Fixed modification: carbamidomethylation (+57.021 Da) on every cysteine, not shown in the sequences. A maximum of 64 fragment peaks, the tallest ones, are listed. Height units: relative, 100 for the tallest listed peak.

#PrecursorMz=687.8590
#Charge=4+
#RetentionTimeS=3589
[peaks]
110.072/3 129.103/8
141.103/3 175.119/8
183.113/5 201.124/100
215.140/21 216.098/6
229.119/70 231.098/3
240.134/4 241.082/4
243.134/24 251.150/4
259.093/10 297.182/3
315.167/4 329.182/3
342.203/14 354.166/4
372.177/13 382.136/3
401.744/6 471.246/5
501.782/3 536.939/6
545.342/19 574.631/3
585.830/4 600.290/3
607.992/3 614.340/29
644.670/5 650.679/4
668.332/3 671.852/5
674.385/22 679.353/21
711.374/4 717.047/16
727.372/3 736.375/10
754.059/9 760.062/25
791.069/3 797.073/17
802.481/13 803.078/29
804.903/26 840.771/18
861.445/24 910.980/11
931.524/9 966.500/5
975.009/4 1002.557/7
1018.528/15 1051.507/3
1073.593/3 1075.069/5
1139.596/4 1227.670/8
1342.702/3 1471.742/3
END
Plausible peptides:
* DLLEELSQVLHEDGPAAEKEGTVLR (prob. 0.99)
Chemical formula: C118H194N32O43
Theoretical neutral mass: 2747.3978 Da
Error: +3.3 ppm
Intensity explained: 91%
Cleavages seen: 20 of 24
Protein: Connector enhancer of kinase suppressor of ras 1 (CNKSR1, Q969H4)
Position in protein: 148-172
Protein's organism: Homo sapiens
Residues the ladder does not order: D1-L2, G21-L24
Fragment assignments: 175.12 -> y1, 545.34 -> y5, 674.39 -> y6, 802.48 -> y7, 401.74 -> y7(2+), 931.52 -> y8, 1002.56 -> y9, 501.78 -> y9(2+), 1073.59 -> y10, 585.83 -> y11(2+), 1227.67 -> y12, 614.34 -> y12(2+), 1342.70 -> y13, 671.85 -> y13(2+), 1471.74 -> y14, 736.38 -> y14(2+), 804.90 -> y15(2+), 536.94 -> y15(3+), 861.45 -> y16(2+), 574.63 -> y16(3+), 910.98 -> y17(2+), 975.01 -> y18(2+), 1018.53 -> y19(2+), 679.35 -> y19(3+), 1075.07 -> y20(2+), 717.05 -> y20(3+), 1139.60 -> y21(2+), 760.06 -> y21(3+), 803.08 -> y22(3+), 840.77 -> y23(3+), 229.12 -> b2, 342.20 -> b3, 471.25 -> b4, 600.29 -> b5, 329.18 -> y6-NH3(2+), 727.37 -> y14-H2O(2+), 966.50 -> y18-NH3(2+), 201.12 -> a2, 215.14 -> internal LE-CO, 216.10 -> internal SQ, 231.10 -> internal EE-CO, 240.13 -> internal PAA, 241.08 -> internal EE-H2O, 243.13 -> internal LE, 251.15 -> internal LH, 259.09 -> internal EE, 315.17 -> internal SQV, 354.17 -> internal LEE-H2O, 372.18 -> internal LEE, 382.14 -> internal HED, 110.07 -> immonium H

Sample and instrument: The sample originates from Homo sapiens. Proteins were cut into peptides with trypsin. These are HCD spectra.